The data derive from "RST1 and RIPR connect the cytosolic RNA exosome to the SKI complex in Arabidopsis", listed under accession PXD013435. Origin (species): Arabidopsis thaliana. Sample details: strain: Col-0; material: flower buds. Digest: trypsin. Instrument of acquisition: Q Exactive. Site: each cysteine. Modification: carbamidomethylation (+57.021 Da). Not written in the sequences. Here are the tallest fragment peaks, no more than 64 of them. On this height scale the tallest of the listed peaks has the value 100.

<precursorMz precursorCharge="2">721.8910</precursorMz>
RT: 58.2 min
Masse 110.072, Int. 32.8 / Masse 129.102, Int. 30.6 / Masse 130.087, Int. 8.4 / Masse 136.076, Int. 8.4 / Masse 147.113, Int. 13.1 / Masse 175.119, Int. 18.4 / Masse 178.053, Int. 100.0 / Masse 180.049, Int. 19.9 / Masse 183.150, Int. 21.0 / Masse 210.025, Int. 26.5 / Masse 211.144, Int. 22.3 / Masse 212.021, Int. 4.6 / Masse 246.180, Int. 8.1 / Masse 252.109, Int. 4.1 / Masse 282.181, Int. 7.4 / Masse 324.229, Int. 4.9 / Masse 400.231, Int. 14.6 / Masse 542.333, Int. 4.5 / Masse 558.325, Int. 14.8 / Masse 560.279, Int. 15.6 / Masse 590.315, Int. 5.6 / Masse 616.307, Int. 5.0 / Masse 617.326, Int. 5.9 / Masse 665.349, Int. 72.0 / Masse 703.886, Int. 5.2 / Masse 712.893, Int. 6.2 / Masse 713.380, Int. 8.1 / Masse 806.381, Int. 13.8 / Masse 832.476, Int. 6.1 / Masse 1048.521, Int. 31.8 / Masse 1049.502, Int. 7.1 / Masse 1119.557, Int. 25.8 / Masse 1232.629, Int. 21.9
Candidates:
1. IPLAGGKNYEPQR [99%]
Molecular formula: C64H103N19O19 | Precursor mass error: -0.2 ppm | Cleavages seen: 7 of 12 | Residues whose order the peaks leave open: G5-K7, N8-E10, P11-Q12
Peak assignments: y12(2+) at 665.35, y9 at 1048.52, y10 at 1119.56, b2 at 211.14, y11 at 1232.63, a2 at 183.15, y1 at 175.12, y10(2+) at 560.28, y3 at 400.23, y6 at 806.38, immonium Y at 136.08, p-NH3(2+) at 713.38, internal-PLA at 282.18, p-H2O(2+) at 712.89, b3 at 324.23